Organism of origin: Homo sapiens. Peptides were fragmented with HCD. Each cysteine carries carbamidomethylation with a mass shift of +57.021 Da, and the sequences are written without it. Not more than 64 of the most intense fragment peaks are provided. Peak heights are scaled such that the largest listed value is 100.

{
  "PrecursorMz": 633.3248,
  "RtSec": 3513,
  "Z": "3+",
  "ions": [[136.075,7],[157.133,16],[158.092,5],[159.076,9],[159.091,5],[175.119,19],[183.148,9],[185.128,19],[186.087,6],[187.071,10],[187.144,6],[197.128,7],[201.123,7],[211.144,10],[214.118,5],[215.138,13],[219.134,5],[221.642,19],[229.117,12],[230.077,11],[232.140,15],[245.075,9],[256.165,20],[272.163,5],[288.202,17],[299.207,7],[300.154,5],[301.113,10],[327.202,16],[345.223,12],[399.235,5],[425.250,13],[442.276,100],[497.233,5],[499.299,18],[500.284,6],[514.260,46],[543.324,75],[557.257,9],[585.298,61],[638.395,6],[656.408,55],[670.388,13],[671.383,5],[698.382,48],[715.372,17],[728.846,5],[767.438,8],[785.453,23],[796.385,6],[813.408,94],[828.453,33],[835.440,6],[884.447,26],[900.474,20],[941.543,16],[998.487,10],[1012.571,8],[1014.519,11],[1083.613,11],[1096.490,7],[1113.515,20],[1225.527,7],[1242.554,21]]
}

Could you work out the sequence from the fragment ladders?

Precursor m/z 633.3248 at 3+ works out to 1896.953 Da neutral mass.

y-ion series, C-terminus onward, starting at 19.018 (water plus a proton):
y1 175.119: +156.101 = R
y2 232.140: +57.021 = G
y3 345.223: +113.083 = L/I
y4 442.276: +97.053 = P
y5 543.324: +101.048 = T
y6 656.408: +113.084 = L/I
y7 785.453: +129.045 = E
y8 900.474: +115.021 = D
y9 1014.519: +114.045 = N
From the last y ion up to MH+: 883.44 = a gap (residues unknown)

In the b series, reading runs from the N-terminus and begins at a proton (1.007):
b? 399.235: +398.228 = a gap (residues unknown)
b? 514.260: +115.025 = D
b? 585.298: +71.038 = A
b? 698.382: +113.084 = L/I
b? 813.408: +115.026 = D
b? 884.447: +71.039 = A
b? 998.487: +114.040 = N
b? 1113.515: +115.028 = D
b? 1242.554: +129.039 = E

Partial sequence: [398.228 Da]DALDANDELTPLGR. L = Leu or Ile.

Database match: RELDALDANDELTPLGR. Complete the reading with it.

398.228: REL, 398.228 by calculation
Peptide mass: 1896.954 Da (calculated).

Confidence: firm
Fragment assignments: 175.119 is y1; 232.140 is y2; 345.223 is y3; 442.276 is y4; 221.642 is y4 2+; 543.324 is y5; 272.163 is y5 2+; 656.408 is y6; 785.453 is y7; 900.474 is y8; 1014.519 is y9; 399.235 is b3; 514.260 is b4; 585.298 is b5; 698.382 is b6; 813.408 is b7; 884.447 is b8; 998.487 is b9; 1113.515 is b10; 557.257 is b10 2+; 1242.554 is b11; 728.846 is b13 2+; 158.092 is y1-NH3; 425.250 is y4-NH3; 638.395 is y6-H2O; 767.438 is y7-H2O; 497.233 is b4-NH3; 796.385 is b7-NH3; 1096.490 is b10-NH3; 1225.527 is b11-NH3; 670.388 is a6; 157.133 is int. AL-CO; 159.076 is int. DA-CO; 183.148 is int. PL-CO; 185.128 is int. AL; 186.087 is int. AN; 187.071 is int. DA; 187.144 is int. LT-CO; 197.128 is int. LT-H2O; 201.123 is int. LD-CO; 211.144 is int. PL; 215.138 is int. LT; 229.117 is int. LD; 230.077 is int. ND; 245.075 is int. DE; 300.154 is int. LDA; 301.113 is int. DAN